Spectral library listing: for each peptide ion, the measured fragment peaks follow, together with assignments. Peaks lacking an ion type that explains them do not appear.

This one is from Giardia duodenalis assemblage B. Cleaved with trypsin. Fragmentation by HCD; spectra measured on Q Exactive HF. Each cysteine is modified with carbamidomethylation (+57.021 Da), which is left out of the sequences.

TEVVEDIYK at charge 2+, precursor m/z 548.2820
84.045 (0.09)(immonium E-H2O) 84.081 (0.10)(immonium K-NH3) 86.097 (0.37)(immonium L/I) 102.055 (0.11)(immonium E) 129.102 (0.14)(y1-H2O)
130.086 (0.06)(y1-NH3) 136.076 (0.09)(immonium Y) 147.113 (0.13)(y1) 171.149 (0.09)(internal VV-CO) 199.144 (0.09)(internal VV)
201.122 (0.09)(internal EV-CO) 203.102 (0.96)(a2) 213.086 (0.06)(b2-H2O) 229.117 (0.06)(internal EV) 231.097 (1.00)(b2)
310.176 (0.30)(y2) 330.165 (0.12)(b3) 344.143 (0.12)(internal VED) 358.158 (0.06)(internal EDI) 423.261 (0.11)(y3)
429.232 (0.05)(b4) 443.211 (0.15)(internal VVED) 457.226 (0.09)(internal EVVE) 538.287 (0.12)(y4) 539.277 (0.03)(parent-H2O^2)
667.329 (0.25)(y5) 766.396 (0.34)(y6) 865.469 (0.44)(y7) 994.504 (0.04)(y8)
Match probability: 0.99

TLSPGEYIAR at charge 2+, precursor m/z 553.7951
84.045 (0.09)(immonium E-H2O) 86.097 (0.55)(immonium L/I) 102.055 (0.04)(immonium E) 112.087 (0.04)(immonium R-NH3) 127.087 (0.11)(internal PG-CO)
136.076 (0.16)(immonium Y) 155.081 (0.09)(internal PG) 157.097 (0.10)(internal SP-CO) 158.092 (0.04)(y1-NH3) 173.128 (0.03)(internal LS-CO)
175.119 (0.19)(y1) 185.092 (0.14)(internal SP) 187.144 (1.00)(a2) 197.128 (0.03)(b2-H2O) 201.124 (0.07)(internal LS)
215.139 (0.52)(b2) 246.156 (0.04)(y2) 284.126 (0.03)(internal PGE) 302.170 (0.09)(b3) 359.240 (0.08)(y3)
403.213 (0.44)(y7^2) 437.727 (0.04)(y8-H2O^2) 446.730 (0.08)(y8^2) 522.304 (0.11)(y4) 651.345 (0.12)(y5)
708.366 (0.29)(y6) 805.420 (0.56)(y7) 892.452 (0.46)(y8)
Match probability: 0.99

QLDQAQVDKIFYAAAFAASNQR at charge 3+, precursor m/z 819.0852
175.119 (0.11)(y1) 200.104 (0.06)(internal QA) 214.154 (0.25)(a2) 225.123 (0.07)(b2-NH3) 235.108 (0.07)(internal YA)
242.148 (0.11)(b2) 244.093 (0.10)(internal DQ) 244.129 (0.09)(internal DK) 283.143 (0.09)(internal FY-CO) 311.137 (0.12)(internal FY)
339.167 (0.07)(b3-H2O) 357.174 (0.11)(b3) 382.173 (0.10)(internal FYA) 400.190 (0.07)(y3-NH3) 417.218 (0.11)(y3)
468.209 (0.16)(b4-NH3) 504.253 (0.36)(y4) 538.266 (0.07)(b5-H2O) 539.247 (0.18)(b5-NH3) 556.274 (0.10)(b5)
575.289 (0.69)(y5) 646.327 (0.82)(y6) 666.321 (0.13)(b6-H2O) 667.311 (0.13)(b6-NH3) 684.332 (0.09)(b6)
765.393 (0.13)(b7-H2O) 766.381 (0.19)(b7-NH3) 783.404 (0.08)(b7) 793.394 (1.00)(y7) 864.432 (0.78)(y8)
880.427 (0.12)(b8-H2O) 881.416 (0.08)(b8-NH3) 898.437 (0.10)(b8) 935.468 (0.60)(y9) 1006.506 (0.46)(y10)
1122.576 (0.15)(b10-NH3) 1139.595 (0.07)(b10) 1169.566 (0.27)(y11) 1269.649 (0.15)(b11-NH3) 1316.630 (0.21)(y12)
Match probability: 0.99